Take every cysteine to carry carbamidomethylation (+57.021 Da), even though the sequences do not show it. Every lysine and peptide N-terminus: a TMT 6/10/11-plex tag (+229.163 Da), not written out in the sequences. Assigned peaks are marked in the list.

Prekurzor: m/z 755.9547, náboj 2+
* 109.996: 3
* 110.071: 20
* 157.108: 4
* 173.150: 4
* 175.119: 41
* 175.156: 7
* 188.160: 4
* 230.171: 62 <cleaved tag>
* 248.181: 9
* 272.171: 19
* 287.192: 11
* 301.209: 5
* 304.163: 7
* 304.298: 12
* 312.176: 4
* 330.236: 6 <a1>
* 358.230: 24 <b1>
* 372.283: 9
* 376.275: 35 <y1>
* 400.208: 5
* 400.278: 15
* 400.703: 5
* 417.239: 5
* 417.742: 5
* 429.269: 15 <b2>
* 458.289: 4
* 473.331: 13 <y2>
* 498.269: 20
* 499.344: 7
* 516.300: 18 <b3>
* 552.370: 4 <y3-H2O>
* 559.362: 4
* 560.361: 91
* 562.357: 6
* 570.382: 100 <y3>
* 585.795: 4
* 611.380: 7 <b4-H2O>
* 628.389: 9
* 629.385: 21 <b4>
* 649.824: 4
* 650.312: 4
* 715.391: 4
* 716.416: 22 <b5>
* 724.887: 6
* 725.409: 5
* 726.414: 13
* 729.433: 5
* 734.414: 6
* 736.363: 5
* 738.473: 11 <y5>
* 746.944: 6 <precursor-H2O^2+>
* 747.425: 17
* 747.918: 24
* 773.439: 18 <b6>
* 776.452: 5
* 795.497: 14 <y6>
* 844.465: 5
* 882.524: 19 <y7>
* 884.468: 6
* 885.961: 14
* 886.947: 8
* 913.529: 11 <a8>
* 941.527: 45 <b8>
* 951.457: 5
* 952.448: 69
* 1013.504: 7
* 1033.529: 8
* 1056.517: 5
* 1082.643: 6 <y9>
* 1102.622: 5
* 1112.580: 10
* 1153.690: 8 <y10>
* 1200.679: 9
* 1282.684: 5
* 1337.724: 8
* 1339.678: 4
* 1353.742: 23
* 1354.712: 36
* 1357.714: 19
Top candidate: QASISGPAPPK (firm, 99%)
PTMs: only the fixed ones
Elemental formula: C62[13C]8H117N15[15N]2O19
Error: +1.8 ppm
Backbone bonds with an ion: 9 of 10
Neutral mass: 1509.895 Da
Order not fixed by the main ion series: P7-A8

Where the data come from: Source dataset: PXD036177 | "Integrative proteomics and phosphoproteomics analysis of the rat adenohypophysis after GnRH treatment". The sample originates from Rattus norvegicus. Sample details: material: adenohypophysis; multiplexed conditions: negative control and GnRH (gonadorelin) treated. The peptides come from proteins digested with trypsin. The mass spectrometer used was Q Exactive HF, with HCD as the fragmentation method.